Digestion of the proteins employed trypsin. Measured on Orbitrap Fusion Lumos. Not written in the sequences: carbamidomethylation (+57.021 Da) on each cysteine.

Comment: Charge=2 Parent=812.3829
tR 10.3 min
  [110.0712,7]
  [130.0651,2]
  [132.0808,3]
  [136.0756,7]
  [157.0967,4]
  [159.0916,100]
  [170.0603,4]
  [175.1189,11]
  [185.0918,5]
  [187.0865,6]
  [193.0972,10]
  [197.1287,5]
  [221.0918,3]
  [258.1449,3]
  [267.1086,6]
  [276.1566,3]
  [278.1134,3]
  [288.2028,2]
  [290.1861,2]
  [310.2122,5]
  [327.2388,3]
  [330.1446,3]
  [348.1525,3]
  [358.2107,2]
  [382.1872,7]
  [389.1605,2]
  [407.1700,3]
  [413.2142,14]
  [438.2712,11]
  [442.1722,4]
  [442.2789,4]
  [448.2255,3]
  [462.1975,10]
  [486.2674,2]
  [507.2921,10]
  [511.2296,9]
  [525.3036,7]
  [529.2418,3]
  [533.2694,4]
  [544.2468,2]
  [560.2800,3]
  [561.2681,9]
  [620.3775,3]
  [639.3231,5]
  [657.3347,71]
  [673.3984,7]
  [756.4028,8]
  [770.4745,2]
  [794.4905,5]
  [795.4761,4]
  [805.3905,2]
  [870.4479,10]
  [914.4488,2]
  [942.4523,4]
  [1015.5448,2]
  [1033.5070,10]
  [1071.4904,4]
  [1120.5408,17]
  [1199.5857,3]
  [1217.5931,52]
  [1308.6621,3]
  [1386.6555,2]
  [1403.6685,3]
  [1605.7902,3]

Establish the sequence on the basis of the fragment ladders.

Converting the precursor at m/z 812.3829 (2+) to neutral mass gives 1622.751 Da.

Take water plus a proton (19.018) as the start and read the y series from the C-terminus:
y2 276.1566: +257.1388 = a mass that would fit E + K, or R + T
y3 413.2142: +137.0576 = H
y4 560.2800: +147.0658 = F
y5 657.3347: +97.0547 = P
y6 756.4028: +99.0681 = V
y7 870.4479: +114.0451 = N
y8 1033.5070: +163.0591 = Y
y9 1120.5408: +87.0338 = S
y10 1217.5931: +97.0523 = P
y11 1403.6685: +186.0754 = W
Delta (MH+ - last y): 220.09 = a mass that would fit G + Y

b ladder, starting at 1.007 for a proton, read from the N-terminus:
b2 221.0918: +220.0845 = a mass that would fit G + Y
b3 407.1700: +186.0782 = W

Combined: [220.0845 Da]WPSYNVPFH[257.1388 Da]. These steps give only the mass of each gap.

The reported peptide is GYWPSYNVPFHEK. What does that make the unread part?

220.0845 Da is GY, whose residues add up to 220.085.
257.1388 Da is EK, whose residues add up to 257.138.
Peptide mass: 1622.752 Da (calculated).

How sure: very high, 99%
Assigned peaks: 110.0712 = H immonium | 136.0756 = Y immonium | 157.0967 = internal-PS-CO | 159.0916 = W immonium | 185.0918 = internal-PS | 193.0972 = a2 | 197.1287 = internal-VP | 221.0918 = b2 | 258.1449 = y2-H2O | 267.1086 = internal-HE | 276.1566 = y2 | 278.1134 = internal-YN | 330.1446 = internal-PSY-H2O | 348.1525 = internal-PSY | 382.1872 = internal-PFH | 389.1605 = b3-H2O | 407.1700 = b3 | 413.2142 = y3 | 462.1975 = internal-PSYN | 511.2296 = internal-PFHE | 560.2800 = y4 | 561.2681 = internal-PSYNV | 639.3231 = y5-H2O | 657.3347 = y5 | 756.4028 = y6 | 870.4479 = y7 | 1033.5070 = y8 | 1120.5408 = y9 | 1199.5857 = y10-H2O | 1217.5931 = y10 | 1386.6555 = y11-NH3 | 1403.6685 = y11